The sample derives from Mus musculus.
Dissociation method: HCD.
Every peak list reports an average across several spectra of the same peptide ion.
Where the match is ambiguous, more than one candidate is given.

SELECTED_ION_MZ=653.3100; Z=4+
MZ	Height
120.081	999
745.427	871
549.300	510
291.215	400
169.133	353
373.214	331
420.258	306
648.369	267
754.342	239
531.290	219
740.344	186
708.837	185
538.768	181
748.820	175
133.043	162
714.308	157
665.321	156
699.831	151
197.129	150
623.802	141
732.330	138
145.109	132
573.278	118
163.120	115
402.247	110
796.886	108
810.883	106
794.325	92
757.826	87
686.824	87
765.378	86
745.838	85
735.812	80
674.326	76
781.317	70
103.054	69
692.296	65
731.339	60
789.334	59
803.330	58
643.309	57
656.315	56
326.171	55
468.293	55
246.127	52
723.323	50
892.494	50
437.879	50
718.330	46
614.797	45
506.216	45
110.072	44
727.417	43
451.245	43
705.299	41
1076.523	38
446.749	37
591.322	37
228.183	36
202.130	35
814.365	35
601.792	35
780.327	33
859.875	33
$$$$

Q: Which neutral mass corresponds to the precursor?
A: Taking the proton mass 1.00728 off the m/z and then multiplying by 4 gives 2609.211 Da.

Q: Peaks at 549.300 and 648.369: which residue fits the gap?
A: A residue mass of 99.068, that of valine (V), matches the observed gap of 99.069.

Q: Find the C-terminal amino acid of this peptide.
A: K, lysine.

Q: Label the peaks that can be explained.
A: 120.081 imm(F), 133.043 imm(C(cam)), 145.109 intact tag, 169.133 internal PV-CO, 197.129 internal PV, 202.130 b1, 291.215 y1, 326.171 internal PVE, 373.214 y5 2+, 402.247 y2-H2O, 420.258 y2, 446.749 y6 2+, 506.216 b4, 531.290 y3-H2O, 538.768 b9 2+, 549.300 y3, 573.278 b10-H3PO4 2+, 623.802 b11-H3PO4 2+, 648.369 y4, 674.326 b12-H3PO4 2+, 714.308 b12-H2O 2+, 727.417 y5-H2O, 745.427 y5, 754.342 b13-H3PO4 2+, 794.325 b13-H2O 2+, 803.330 b13 2+, 810.883 b14-H3PO4 2+, 859.875 b14 2+, 892.494 y6, 1076.523 b9

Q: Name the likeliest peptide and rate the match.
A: (itraq4)-GSC(cam)GLSRVDS(ph)TTC(cam)LFPVEEK(itraq4) (prob. 0.90)

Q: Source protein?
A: Glutamine--fructose-6-phosphate aminotransferase [isomerizing] 1 (Gfpt1, P47856), residues 250 to 269.

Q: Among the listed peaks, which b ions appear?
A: b1, b4, b9, b13 and b14.